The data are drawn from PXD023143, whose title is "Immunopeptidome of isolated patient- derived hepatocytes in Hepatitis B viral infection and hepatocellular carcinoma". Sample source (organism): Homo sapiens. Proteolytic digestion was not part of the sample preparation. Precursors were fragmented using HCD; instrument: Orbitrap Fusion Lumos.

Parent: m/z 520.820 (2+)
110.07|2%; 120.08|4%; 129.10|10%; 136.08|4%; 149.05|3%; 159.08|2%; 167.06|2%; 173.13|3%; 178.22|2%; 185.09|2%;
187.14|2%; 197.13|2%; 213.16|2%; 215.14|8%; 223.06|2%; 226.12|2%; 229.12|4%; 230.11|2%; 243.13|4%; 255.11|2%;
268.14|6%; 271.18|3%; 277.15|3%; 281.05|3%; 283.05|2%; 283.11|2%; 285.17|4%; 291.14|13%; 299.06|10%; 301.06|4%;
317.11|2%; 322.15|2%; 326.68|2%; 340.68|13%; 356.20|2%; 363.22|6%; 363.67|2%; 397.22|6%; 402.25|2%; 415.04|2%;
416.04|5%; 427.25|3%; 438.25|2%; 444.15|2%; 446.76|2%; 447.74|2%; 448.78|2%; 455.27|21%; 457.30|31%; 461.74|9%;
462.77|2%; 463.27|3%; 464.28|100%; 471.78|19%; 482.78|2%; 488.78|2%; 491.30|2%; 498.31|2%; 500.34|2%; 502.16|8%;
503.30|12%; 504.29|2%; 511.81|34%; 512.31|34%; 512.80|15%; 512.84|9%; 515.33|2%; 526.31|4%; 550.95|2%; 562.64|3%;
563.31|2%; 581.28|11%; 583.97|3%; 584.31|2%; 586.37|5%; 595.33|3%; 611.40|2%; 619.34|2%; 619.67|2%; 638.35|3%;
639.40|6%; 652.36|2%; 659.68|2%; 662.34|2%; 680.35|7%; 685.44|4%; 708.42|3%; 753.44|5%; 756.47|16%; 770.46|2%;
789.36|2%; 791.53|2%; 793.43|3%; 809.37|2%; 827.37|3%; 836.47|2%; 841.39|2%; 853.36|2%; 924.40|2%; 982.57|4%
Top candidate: QRAVAINRL
Certainty: secure, 99%
Modifications: none
Monoisotopic mass: 1039.6251 Da
Matched intensity: 26%
Cleavages seen: 6 of 8
Protein's organism: Homo sapiens
Residues the ladder does not order: Q1-R2, R8-L9
Identified fragments: [(268.14, "b_2-NH3+"), (271.18, "y_2-NH3+"), (285.17, "b_2+"), (356.20, "b_3+"), (402.25, "y_3+"), (438.25, "b_4-NH3+"), (446.76, "b_8-NH3++"), (455.27, "b_4+"), (498.31, "a_5+"), (511.81, "prec-H2O++"), (512.31, "prec-NH3++"), (515.33, "y_4+"), (526.31, "b_5+"), (586.37, "y_5+"), (611.40, "a_6+"), (639.40, "b_6+"), (685.44, "y_6+"), (753.44, "b_7+"), (756.47, "y_7+")]